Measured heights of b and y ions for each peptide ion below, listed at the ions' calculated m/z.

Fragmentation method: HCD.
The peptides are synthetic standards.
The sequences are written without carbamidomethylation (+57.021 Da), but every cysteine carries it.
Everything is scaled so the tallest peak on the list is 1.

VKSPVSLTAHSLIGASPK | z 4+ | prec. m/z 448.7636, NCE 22
- MZ=206.631 intensity=0.04 assignment=b4^2
- MZ=228.171 intensity=0.03 assignment=b2
- MZ=244.166 intensity=0.06 assignment=y2
- MZ=256.166 intensity=0.08 assignment=b5^2
- MZ=286.674 intensity=0.04 assignment=y6^2
- MZ=299.682 intensity=0.03 assignment=b6^2
- MZ=315.203 intensity=0.01 assignment=b3
- MZ=331.198 intensity=0.03 assignment=y3
- MZ=398.900 intensity=0.04 assignment=y12^3
- MZ=412.255 intensity=0.11 assignment=b4
- MZ=427.910 intensity=0.03 assignment=y13^3
- MZ=455.261 intensity=0.10 assignment=y9^2
- MZ=459.256 intensity=0.27 assignment=y5
- MZ=490.780 intensity=0.11 assignment=y10^2
- MZ=511.324 intensity=0.06 assignment=b5
- MZ=522.295 intensity=0.05 assignment=y16^3
- MZ=541.304 intensity=0.71 assignment=y11^2
- MZ=554.311 intensity=0.03 assignment=b11^2
- MZ=564.993 intensity=0.06 assignment=y17^3
- MZ=572.340 intensity=0.07 assignment=y6
- MZ=597.846 intensity=0.31 assignment=y12^2
- MZ=598.356 intensity=0.26 assignment=b6
- MZ=610.854 intensity=0.16 assignment=b12^2
- MZ=641.362 intensity=1.00 assignment=y13^2
- MZ=695.906 intensity=0.01 assignment=b14^2
- MZ=772.456 intensity=0.08 assignment=y8
- MZ=909.515 intensity=0.03 assignment=y9

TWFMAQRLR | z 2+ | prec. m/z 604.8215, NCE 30
- MZ=175.119 intensity=0.58 assignment=y1
- MZ=288.134 intensity=1.00 assignment=b2
- MZ=288.203 intensity=0.07 assignment=y2
- MZ=435.203 intensity=0.32 assignment=b3
- MZ=461.258 intensity=0.25 assignment=y7^2
- MZ=554.298 intensity=0.14 assignment=y8^2
- MZ=774.440 intensity=0.13 assignment=y6
- MZ=921.509 intensity=0.54 assignment=y7
- MZ=1034.524 intensity=0.25 assignment=b8

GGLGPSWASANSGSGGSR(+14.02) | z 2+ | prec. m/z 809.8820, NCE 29
- MZ=189.135 intensity=0.03 assignment=y1
- MZ=228.134 intensity=0.03 assignment=b3
- MZ=285.156 intensity=0.07 assignment=b4
- MZ=333.188 intensity=0.02 assignment=y3
- MZ=382.208 intensity=0.03 assignment=b5
- MZ=390.210 intensity=0.06 assignment=y4
- MZ=469.241 intensity=0.07 assignment=b6
- MZ=477.242 intensity=0.04 assignment=y5
- MZ=534.263 intensity=0.11 assignment=y6
- MZ=575.765 intensity=0.06 assignment=y12^2
- MZ=619.281 intensity=0.05 assignment=y13^2
- MZ=621.295 intensity=0.16 assignment=y7
- MZ=655.320 intensity=0.09 assignment=b7
- MZ=667.808 intensity=0.59 assignment=y14^2
- MZ=696.319 intensity=0.44 assignment=y15^2
- MZ=726.357 intensity=0.09 assignment=b8
- MZ=735.338 intensity=0.29 assignment=y8
- MZ=752.861 intensity=0.12 assignment=y16^2
- MZ=781.371 intensity=0.02 assignment=y17^2
- MZ=806.375 intensity=0.28 assignment=y9
- MZ=813.389 intensity=0.02 assignment=b9
- MZ=884.426 intensity=0.03 assignment=b10
- MZ=893.407 intensity=0.91 assignment=y10
- MZ=964.444 intensity=1.00 assignment=y11
- MZ=998.469 intensity=0.02 assignment=b11
- MZ=1150.524 intensity=0.34 assignment=y12
- MZ=1237.556 intensity=0.12 assignment=y13
- MZ=1334.608 intensity=0.17 assignment=y14
- MZ=1391.630 intensity=0.06 assignment=y15

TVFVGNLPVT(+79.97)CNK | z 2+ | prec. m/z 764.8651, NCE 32
- MZ=147.113 intensity=0.18 assignment=y1
- MZ=201.123 intensity=1.00 assignment=b2
- MZ=261.156 intensity=0.07 assignment=y2
- MZ=348.192 intensity=0.79 assignment=b3
- MZ=421.186 intensity=0.16 assignment=y3
- MZ=731.409 intensity=0.08 assignment=b7
- MZ=798.322 intensity=0.92 assignment=y6
- MZ=911.406 intensity=0.15 assignment=y7
- MZ=1025.449 intensity=0.08 assignment=y8
- MZ=1082.470 intensity=0.51 assignment=y9
- MZ=1181.538 intensity=0.20 assignment=y10
- MZ=1328.607 intensity=0.09 assignment=y11

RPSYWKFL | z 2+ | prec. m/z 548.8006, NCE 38
- MZ=132.102 intensity=0.18 assignment=y1
- MZ=254.161 intensity=0.05 assignment=b2
- MZ=279.170 intensity=0.34 assignment=y2
- MZ=341.193 intensity=0.06 assignment=b3
- MZ=407.265 intensity=0.08 assignment=y3
- MZ=483.253 intensity=0.32 assignment=b7^2
- MZ=504.257 intensity=0.50 assignment=b4
- MZ=690.336 intensity=0.99 assignment=b5
- MZ=818.431 intensity=1.00 assignment=b6

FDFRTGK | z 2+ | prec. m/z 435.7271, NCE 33
- MZ=147.113 intensity=0.10 assignment=y1
- MZ=204.134 intensity=0.06 assignment=y2
- MZ=263.103 intensity=0.15 assignment=b2
- MZ=304.679 intensity=0.29 assignment=y5^2
- MZ=305.182 intensity=0.18 assignment=y3
- MZ=362.193 intensity=0.09 assignment=y6^2
- MZ=461.283 intensity=0.13 assignment=y4
- MZ=566.272 intensity=0.04 assignment=b4
- MZ=608.352 intensity=1.00 assignment=y5
- MZ=667.320 intensity=0.02 assignment=b5
- MZ=723.378 intensity=0.99 assignment=y6